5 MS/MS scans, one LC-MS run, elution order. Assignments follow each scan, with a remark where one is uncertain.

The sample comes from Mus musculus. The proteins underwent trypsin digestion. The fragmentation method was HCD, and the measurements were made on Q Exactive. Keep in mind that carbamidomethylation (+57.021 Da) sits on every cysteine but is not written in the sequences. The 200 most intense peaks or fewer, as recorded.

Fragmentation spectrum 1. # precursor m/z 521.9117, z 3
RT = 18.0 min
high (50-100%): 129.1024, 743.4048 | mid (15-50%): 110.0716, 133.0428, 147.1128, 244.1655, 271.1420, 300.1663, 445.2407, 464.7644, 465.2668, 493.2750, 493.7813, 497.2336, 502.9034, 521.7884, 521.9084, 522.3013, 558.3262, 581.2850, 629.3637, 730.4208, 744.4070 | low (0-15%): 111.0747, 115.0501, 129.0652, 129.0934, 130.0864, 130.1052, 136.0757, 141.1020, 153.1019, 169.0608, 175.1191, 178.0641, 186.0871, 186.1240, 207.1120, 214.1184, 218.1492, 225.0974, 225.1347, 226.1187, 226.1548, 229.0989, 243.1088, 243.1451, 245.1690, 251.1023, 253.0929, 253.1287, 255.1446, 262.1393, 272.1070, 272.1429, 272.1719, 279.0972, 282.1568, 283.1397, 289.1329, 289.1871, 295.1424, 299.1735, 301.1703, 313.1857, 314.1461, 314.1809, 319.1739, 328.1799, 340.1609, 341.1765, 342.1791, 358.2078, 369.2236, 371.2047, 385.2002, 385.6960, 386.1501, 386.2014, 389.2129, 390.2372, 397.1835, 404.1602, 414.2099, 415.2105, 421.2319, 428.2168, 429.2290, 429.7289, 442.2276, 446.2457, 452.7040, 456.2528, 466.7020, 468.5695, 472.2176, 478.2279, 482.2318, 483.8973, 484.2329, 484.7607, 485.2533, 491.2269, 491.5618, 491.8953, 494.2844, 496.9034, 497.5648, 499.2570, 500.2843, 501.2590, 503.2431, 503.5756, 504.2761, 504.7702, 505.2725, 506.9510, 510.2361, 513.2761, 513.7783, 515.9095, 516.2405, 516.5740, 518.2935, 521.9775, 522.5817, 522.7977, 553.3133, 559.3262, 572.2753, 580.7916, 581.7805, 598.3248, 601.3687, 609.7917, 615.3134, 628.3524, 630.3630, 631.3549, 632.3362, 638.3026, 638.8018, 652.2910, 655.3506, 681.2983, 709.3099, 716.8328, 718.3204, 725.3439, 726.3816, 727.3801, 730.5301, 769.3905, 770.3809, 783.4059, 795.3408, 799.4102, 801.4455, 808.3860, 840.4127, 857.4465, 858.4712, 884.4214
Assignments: y1 +K 147.1128, y2 +D 262.1393, y3 +K(+114.04) 504.2761, y4 +Q 632.3362, y5 +H 769.3905, y5++ 385.2002, y6 +D 884.4214, y7++ +I 499.2570, y8++ +Y 580.7916, y9++ +D 638.3026, y10+++ +K 468.5695, b2 +CK 289.1329, b3 +D 404.1602, b6 +YID 795.3408, b7++ +H 466.7020, b10++ +QK(+114.04)D 709.3099, y1-H2O 129.1024, y1-NH3 130.0864, y4-NH3 615.3134, y8-NH3++ 572.2753, b2-NH3 272.1070, b3-H2O 386.1501, a1 133.0428, p-H2O+++ 515.9095, p-NH3+++ 516.2405, p+++ 521.9084, imm. H 110.0716, imm. Y 136.0757, imm. H iso1 111.0747, y1-H2O iso1 130.1052, p-NH3+++ iso1 516.5740, y9++ iso1 638.8018
Peptide matches: {"CKDYIDHQK(+114.04)DK": "secure"}
Modified residues: a diglycine remnant of ubiquitin on K9
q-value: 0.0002
Protein's organism: Mus musculus

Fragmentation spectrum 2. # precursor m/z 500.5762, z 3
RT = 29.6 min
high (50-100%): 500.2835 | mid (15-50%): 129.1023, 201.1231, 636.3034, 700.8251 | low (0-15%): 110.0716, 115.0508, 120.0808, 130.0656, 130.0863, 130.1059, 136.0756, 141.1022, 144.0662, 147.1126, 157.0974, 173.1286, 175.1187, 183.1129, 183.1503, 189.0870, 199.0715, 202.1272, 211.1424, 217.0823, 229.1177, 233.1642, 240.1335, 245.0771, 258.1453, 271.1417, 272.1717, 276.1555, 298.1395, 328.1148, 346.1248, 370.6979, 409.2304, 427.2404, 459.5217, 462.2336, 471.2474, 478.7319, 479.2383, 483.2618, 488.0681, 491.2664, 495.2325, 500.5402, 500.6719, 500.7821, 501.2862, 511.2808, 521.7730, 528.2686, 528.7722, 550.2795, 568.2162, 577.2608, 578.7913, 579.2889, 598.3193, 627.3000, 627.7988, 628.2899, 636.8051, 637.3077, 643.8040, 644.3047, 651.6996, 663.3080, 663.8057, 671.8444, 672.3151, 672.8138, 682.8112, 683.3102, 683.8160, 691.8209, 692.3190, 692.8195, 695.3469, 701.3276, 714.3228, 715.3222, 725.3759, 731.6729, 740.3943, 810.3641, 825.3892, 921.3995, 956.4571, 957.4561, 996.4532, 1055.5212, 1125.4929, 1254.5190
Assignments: y1 +K 147.1126, y2 +E 276.1555, y3 +W 462.2336, y4 +D 577.2608, y5 +H 714.3228, y6 +K(+114.04) 956.4571, y6++ 478.7319, y7 +V 1055.5212, y7++ 528.2686, y8++ +T 578.7913, y9++ +D 636.3034, y10++ +E 700.8251, b2 +VE 229.1177, y1-H2O 129.1023, y1-NH3 130.0863, y2-H2O 258.1453, y2-NH3++ 130.0656, y9-H2O++ 627.3000, y10-H2O++ 691.8209, a2 201.1231, int(DT-CO) 189.0870, int(DT-H2O) 199.0715, int(DT) 217.0823, int(ED) 245.0771, int(EDT-H2O) 328.1148, int(EDT) 346.1248, int(K(+114.04)HD) 495.2325, int(HDWE) 568.2162, imm. H 110.0716, y1-H2O iso1 130.1059, a2 iso1 202.1272, y6++ iso1 479.2383, y7++ iso1 528.7722, y8++ iso1 579.2889, y9-H2O++ iso1 627.7988, y9++ iso1 636.8051, y9++ iso2 637.3077, y10-H2O++ iso1 692.3190, y10-H2O++ iso2 692.8195, y10++ iso1 701.3276, y5 iso1 715.3222, y6 iso1 957.4561
Peptide matches: {"VEDTVK(+114.04)HDWEK": "secure"}
Modified residues: a diglycine remnant of ubiquitin on K6
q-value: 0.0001
Protein's organism: Mus musculus

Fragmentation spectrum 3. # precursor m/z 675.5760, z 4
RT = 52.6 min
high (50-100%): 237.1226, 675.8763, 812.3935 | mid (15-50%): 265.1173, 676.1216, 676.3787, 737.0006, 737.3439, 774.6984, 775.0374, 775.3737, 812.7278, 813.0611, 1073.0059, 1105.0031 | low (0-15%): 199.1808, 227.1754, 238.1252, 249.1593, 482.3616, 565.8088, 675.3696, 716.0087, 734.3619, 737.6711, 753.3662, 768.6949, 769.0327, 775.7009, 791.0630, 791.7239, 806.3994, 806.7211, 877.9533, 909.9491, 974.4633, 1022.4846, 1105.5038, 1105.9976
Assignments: y11++ 734.3619, y14++ +HDV 909.9491, y15++ +E 974.4633, y17++ +TC 1105.0031, y17+++ 737.0006, y18+++ +L 774.6984, y19+++ +I 812.3935, b2 +TY 265.1173, y17-CH4SO++ 1073.0059, a2 237.1226, int(IL-CO) 199.1808, int(IL) 227.1754, a2 iso1 238.1252, y18+++ iso1 775.0374, y18+++ iso2 775.3737, y19+++ iso1 812.7278, y19+++ iso2 813.0611, y17++ iso1 1105.5038, y17++ iso2 1105.9976
Peptide matches: {"TYILTCEHDVLRDDGIM(+15.99)YAK(+114.04)R": "probable"}
Modified residues: oxidation on M17 and a diglycine remnant of ubiquitin on K20
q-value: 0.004
Protein's organism: Mus musculus

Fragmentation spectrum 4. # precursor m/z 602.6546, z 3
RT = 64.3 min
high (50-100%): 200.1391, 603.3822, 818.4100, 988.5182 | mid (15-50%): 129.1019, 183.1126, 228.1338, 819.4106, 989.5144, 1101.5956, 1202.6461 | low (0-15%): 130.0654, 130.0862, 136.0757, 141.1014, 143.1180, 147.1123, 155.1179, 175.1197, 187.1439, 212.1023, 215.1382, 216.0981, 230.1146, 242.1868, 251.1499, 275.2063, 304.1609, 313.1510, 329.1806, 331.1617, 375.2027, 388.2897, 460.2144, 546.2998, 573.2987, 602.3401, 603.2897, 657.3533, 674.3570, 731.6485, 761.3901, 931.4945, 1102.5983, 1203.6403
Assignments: y1 +R 175.1197, y2 +E 304.1609, y3 +K(+114.04) 546.2998, y4 +Q 674.3570, y5 +S 761.3901, y6 +G 818.4100, y7 +L 931.4945, y8 +G 988.5182, y9 +L 1101.5956, y10 +T 1202.6461, b2 +NL 228.1338, b3 +F 375.2027, a2 200.1391, int(TL-CO) 187.1439, int(TQ-H2O) 212.1023, int(TL) 215.1382, int(SQ) 216.0981, int(TQ) 230.1146, int(TQT-H2O) 313.1510, int(TQT) 331.1617, y6 iso1 819.4106, y8 iso1 989.5144, y9 iso1 1102.5983, y10 iso1 1203.6403
Peptide matches: {"NLFTQTLGLGSQK(+114.04)ER": "secure"}
Modified residues: a diglycine remnant of ubiquitin on K13
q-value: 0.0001
Protein's organism: Mus musculus

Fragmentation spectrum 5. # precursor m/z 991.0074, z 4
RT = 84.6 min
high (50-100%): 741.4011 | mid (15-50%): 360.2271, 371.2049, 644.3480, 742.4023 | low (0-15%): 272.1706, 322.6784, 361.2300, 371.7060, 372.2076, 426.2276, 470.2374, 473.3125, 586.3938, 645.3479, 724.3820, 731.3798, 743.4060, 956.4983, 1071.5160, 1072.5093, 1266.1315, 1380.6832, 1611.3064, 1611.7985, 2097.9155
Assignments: y2 +PR 272.1706, y5 +PFQ 644.3480, y5++ 322.6784, y6 +P 741.4011, y6++ 371.2049, y8 +SQ 956.4983, y9 +D 1071.5160, b3 +VFL 360.2271, b4 +L 473.3125, b5 +I 586.3938, y6-NH3 724.3820, y8-NH3++ 470.2374, b27-NH3++ 1380.6832, b3 iso1 361.2300, y6++ iso1 371.7060, y6++ iso2 372.2076, y5 iso1 645.3479, y6 iso1 742.4023, y6 iso2 743.4060
Peptide matches: {"VFLLIQSILASSAHSDHLPSSQGTTDALDSQPPFQPR": "uncertain"}